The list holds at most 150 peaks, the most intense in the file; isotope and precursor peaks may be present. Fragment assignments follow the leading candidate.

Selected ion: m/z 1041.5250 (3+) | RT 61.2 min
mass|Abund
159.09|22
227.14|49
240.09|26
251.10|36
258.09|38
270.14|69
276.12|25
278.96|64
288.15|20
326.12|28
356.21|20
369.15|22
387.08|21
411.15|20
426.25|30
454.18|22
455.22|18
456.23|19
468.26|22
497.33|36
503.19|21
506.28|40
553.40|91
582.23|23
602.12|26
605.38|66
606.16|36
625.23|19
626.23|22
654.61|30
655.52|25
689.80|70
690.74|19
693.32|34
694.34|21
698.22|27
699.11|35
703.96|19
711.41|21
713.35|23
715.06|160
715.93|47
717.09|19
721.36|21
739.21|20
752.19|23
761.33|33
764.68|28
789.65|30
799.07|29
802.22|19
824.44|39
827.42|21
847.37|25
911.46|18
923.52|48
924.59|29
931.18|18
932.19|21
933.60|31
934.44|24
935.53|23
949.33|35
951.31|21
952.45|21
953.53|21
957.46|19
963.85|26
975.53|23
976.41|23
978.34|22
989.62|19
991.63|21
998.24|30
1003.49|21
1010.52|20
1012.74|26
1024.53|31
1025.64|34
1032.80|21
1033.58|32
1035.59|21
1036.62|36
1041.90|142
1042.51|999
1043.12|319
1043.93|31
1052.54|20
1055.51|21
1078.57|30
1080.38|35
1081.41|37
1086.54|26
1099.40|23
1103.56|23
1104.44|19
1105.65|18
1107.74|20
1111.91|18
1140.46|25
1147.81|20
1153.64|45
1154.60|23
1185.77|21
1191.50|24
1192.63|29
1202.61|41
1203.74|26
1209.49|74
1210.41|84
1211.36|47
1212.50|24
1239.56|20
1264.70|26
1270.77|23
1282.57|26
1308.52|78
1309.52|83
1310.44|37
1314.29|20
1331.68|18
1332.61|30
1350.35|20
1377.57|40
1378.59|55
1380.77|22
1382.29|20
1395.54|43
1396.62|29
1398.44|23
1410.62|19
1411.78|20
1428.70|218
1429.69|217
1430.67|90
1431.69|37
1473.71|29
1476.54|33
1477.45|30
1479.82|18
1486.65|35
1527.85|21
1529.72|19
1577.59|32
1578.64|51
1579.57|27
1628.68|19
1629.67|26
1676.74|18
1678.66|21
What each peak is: 276.12 -> y(2), 506.28 -> y(4), 847.37 -> y(7), 975.53 -> y(8), 1103.56 -> y(9), 1202.61 -> y(10), 1331.68 -> y(11), 1428.70 -> y(12), 715.06 -> y(12)++, 1527.85 -> y(13), 764.68 -> y(13)++, 721.36 -> b(6), 951.31 -> b(8), 1080.38 -> b(9), 1209.49 -> b(10), 1308.52 -> b(11), 1395.54 -> b(12), 698.22 -> b(12)++, 1010.52 -> b(18)++, 1309.52 -> b(23)++, 258.09 -> y(2)-H2O, 1377.57 -> b(12)-H2O, 1676.74 -> b(15)-H2O, 251.10 -> a(2), 693.32 -> a(6), 1104.44 -> y(9) iso1, 1203.74 -> y(10) iso1, 1396.62 -> b(12) iso1, 1429.69 -> y(12) iso1
Candidates, best first: {"MFFASHTEEEVSVTVPEVQKEIVTEEK": "90%"}
PTMs: none
Calculated monoisotopic mass: 3121.5165 Da
Mass error: +11.7 ppm
Bonds covered: 15 of 26
Source protein: Titin (TTN, Q8WZ42)
Neutral mass: 3121.553 Da
Residues whose order the peaks leave open: M1-H6, T7-E8, V13-T14, E21-V23, T24-E25, E26-K27

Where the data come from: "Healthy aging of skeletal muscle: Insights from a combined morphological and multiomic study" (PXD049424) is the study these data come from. The biological source of the sample is Homo sapiens. Recorded for this sample: material: skeletal muscle biopsy; clinical group: healthy (no neuromuscular disorder); extract: whole tissue protein lysate, tryptic digest. Proteins were cut into peptides with trypsin. The instrument in this experiment was Orbitrap Fusion Lumos; ions were fragmented by HCD. MS2 resolution: low (0.5 m/z tolerance).